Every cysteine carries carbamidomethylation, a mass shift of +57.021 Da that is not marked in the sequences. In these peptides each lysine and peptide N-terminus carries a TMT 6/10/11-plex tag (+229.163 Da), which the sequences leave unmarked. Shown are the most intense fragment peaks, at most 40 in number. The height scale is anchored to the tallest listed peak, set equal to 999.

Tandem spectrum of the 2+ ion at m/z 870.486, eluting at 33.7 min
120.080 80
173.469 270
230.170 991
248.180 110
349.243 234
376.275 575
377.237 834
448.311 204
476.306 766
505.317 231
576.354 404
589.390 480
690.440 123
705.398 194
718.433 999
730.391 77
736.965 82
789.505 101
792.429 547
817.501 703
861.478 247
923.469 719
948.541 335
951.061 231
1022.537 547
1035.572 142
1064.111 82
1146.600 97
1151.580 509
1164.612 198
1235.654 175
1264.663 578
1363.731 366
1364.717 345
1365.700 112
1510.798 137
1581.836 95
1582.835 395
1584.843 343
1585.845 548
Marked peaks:
ion	m/z
immonium F	120.080
tag ion	230.170
a1+	349.243
y1+	376.275
b1+	377.237
a2+	448.311
b2+	476.306
y2+	505.317
y3+	576.354
b3+	589.390
a4+	690.440
y4+	705.398
b4+	718.433
a5+	789.505
y5+	792.429
b5+	817.501
parent-H2O++	861.478
y6+	923.469
b6+	948.541
y7+	1022.537
b7+	1035.572
b8-H2O+	1146.600
y8+	1151.580
b8+	1164.612
b9+	1235.654
y9+	1264.663
y10+	1363.731
Matches:
#1 FVLEVMSEAEK (0.99)
Chemical formula: C73[13C]8H132N14[15N]2O23S
From protein: AB hydrolase-1 domain-containing protein (CTHT_0066880, G0SGM6)
Residues: 310-320
Species: Chaetomium thermophilum
Neutral mass: 1738.957 Da

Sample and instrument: Source organism: Thermochaetoides thermophila. Recorded for this sample: strain: CGMCC 3.17990; material: mycelium; medium: CCM medium; time: 3 days growth; temperature: 30, 50 and 55 °C mixed in one TMT set; fraction: 18. The proteins had been digested by trypsin. Precursors were fragmented using HCD; instrument: Q Exactive Plus.